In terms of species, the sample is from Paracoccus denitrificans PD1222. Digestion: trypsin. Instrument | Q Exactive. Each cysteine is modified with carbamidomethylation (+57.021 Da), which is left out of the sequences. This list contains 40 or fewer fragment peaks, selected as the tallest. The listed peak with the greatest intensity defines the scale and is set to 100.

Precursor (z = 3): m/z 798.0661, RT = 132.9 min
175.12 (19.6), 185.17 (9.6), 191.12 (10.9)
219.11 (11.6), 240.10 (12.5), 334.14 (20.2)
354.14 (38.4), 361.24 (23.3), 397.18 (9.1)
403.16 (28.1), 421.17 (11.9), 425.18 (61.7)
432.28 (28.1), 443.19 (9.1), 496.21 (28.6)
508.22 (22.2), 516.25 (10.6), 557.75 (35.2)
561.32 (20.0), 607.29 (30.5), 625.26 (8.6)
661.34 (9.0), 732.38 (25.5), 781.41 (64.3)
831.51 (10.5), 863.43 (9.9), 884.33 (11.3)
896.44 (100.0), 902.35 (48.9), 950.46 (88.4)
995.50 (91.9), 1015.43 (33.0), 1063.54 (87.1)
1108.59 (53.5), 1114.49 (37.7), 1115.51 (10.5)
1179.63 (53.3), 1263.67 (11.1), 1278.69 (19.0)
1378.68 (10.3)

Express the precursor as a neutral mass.
The value is 2391.176 Da, the product of (m/z − 1.00728) and 3.

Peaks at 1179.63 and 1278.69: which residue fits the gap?
Gap 99.06: valine (V), residue mass 99.07.

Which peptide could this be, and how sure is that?
* EQNAAESGDIVVALVDGYEATLK (prob. 99%)

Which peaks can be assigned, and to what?
240.10  b2-H2O
354.14  b3-H2O
361.24  y3
425.18  b4-H2O
432.28  y4
443.19  b4
496.21  b5-H2O
561.32  y5
625.26  b6-H2O
781.41  y7
884.33  b9-H2O
896.44  y8
902.35  b9
995.50  y9
1015.43  b10
1108.59  y10
1179.63  y11
1278.69  y12
Further peaks fit a co-eluting peptide: AFDSILSMAQNMLR [z=2] - y1 175.12, b2 219.11, b3 334.14, b4 421.17, y5 661.34, y6 732.38, y7 863.43, y8 950.46, y9 1063.54, y12 1378.68